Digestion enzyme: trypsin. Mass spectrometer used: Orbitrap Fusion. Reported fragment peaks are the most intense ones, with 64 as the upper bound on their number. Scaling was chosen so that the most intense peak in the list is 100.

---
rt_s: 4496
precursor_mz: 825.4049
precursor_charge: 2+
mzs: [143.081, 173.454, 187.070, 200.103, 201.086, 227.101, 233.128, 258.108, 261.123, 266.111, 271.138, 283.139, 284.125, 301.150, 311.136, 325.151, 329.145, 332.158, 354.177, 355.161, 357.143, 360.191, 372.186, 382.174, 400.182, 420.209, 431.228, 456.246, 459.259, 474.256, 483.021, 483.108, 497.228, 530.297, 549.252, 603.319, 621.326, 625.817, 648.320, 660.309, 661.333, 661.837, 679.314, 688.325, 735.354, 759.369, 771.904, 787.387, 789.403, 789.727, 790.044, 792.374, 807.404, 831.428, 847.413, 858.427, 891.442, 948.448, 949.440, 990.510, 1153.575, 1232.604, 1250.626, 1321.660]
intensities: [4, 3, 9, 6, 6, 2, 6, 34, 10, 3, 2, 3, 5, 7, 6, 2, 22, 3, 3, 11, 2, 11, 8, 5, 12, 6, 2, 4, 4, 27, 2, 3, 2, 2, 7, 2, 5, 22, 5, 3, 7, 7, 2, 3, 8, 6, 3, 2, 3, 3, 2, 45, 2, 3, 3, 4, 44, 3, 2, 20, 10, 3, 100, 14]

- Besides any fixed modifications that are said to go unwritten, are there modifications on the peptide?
  None.

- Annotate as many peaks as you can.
  y12 1250.626; y8 792.374; y9 891.442; int. AGE 258.108; b4 329.145; y12 2+ 625.817; y10 990.510; y13 1321.660; b5 400.182; int. PYV 360.191; int. GEAP 355.161; int. PY 261.123; y11 1153.575; int. GE 187.070; a5 372.186; y7 735.354; y5 549.252; a4 301.150; y13 2+ iso1 661.837; y13 2+ 661.333; b4-H2O 311.136; b8 759.369; int. PY-CO 233.128; int. EA 201.086; b3 200.103; y4 420.209; b5-H2O 382.174; y6 648.320; b2 143.081; int. PYVV 459.259; b9 858.427; y12-H2O 1232.604; int. APY 332.158; int. APYV 431.228

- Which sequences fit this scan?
  AAGEAPYVVGSVESGEK
Confidence in the match: 99%